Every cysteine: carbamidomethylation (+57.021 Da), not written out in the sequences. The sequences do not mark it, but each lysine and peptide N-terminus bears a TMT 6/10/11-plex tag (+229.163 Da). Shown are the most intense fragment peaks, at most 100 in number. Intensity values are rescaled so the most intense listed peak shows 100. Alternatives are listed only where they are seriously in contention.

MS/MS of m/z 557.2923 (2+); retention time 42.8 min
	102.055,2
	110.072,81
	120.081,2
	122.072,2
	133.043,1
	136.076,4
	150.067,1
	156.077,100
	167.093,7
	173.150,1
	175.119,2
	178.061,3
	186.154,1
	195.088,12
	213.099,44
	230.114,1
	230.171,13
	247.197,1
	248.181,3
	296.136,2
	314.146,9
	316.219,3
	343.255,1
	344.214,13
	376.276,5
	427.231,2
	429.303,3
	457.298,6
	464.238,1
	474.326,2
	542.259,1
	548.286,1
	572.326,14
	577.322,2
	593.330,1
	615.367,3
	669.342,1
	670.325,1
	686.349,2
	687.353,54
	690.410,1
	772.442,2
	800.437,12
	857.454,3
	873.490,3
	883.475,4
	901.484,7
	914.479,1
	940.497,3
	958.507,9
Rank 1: NIDDLTGH
Confidence: very high
Other possibilities: none
Intensity explained: 88%
Bonds covered: 7 of 7
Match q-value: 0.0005
Source protein: Hemoglobin subunit alpha-B (LOC109201896, A0A669CMU2)
Location: 200-207
Termini: one end was not made by the enzyme
Order not fixed by the main ion series: none
Assignments: 110.07 Imm-H | 156.08 y1+ | 195.09 y2-H2O+ | 213.10 y2+ | 230.17 tag ion | 296.14 y3-H2O+ | 314.15 y3+ | 316.22 a1+ | 344.21 b1+ | 427.23 y4+ | 429.30 a2+ | 457.30 b2+ | 542.26 y5+ | 548.29 precursor-H2O++ | 572.33 b3+ | 669.34 b4-H2O+ | 670.33 b4-NH3+ | 687.35 b4+ | 772.44 a5+ | 800.44 b5+ | 873.49 a6+ | 883.48 b6-H2O+ | 901.48 b6+ | 940.50 b7-H2O+ | 958.51 b7+

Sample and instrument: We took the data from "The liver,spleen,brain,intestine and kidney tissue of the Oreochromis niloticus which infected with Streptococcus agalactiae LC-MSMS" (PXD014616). Taxon: Oreochromis niloticus niloticus. Conditions of this sample: fraction: 5. Peptides were generated by digestion with trypsin. Mass spectrometer Q Exactive, fragmentation HCD.